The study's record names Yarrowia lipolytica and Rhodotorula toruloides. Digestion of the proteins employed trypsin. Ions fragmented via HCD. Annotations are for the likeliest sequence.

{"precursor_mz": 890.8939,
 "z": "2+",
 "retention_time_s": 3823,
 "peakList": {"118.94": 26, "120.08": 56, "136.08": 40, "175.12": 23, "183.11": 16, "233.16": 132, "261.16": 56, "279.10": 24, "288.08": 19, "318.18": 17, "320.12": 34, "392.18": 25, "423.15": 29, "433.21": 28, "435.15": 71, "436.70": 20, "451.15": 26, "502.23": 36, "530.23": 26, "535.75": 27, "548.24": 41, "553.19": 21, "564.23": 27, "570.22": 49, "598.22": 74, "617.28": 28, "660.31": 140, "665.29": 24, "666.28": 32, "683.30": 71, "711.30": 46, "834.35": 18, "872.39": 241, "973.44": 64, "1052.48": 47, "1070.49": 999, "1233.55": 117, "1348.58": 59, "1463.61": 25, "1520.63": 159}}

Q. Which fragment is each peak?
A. [(175.12, "y1 +R"), (660.31, "y5"), (872.39, "y7 +PD"), (436.70, "y7^2"), (973.44, "y8 +T"), (1070.49, "y9 +P"), (535.75, "y9^2"), (1233.55, "y10 +Y"), (617.28, "y10^2"), (1348.58, "y11 +D"), (1463.61, "y12 +D"), (1520.63, "y13 +G"), (834.35, "y14^2 +F"), (261.16, "b2 +IF"), (318.18, "b3 +G"), (433.21, "b4 +D"), (548.24, "b5 +D"), (711.30, "b6 +Y"), (1052.48, "y9-H2O"), (666.28, "y11-NH3^2"), (530.23, "b5-H2O"), (233.16, "a2"), (683.30, "a6"), (279.10, "internal DY"), (288.08, "internal GDD"), (320.12, "internal FGD"), (435.15, "internal FGDD"), (451.15, "internal GDDY"), (120.08, "imm F"), (136.08, "imm Y")]

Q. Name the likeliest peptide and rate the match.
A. IFGDDYPTPDGTC[Nethylmaleimide]VR - 99%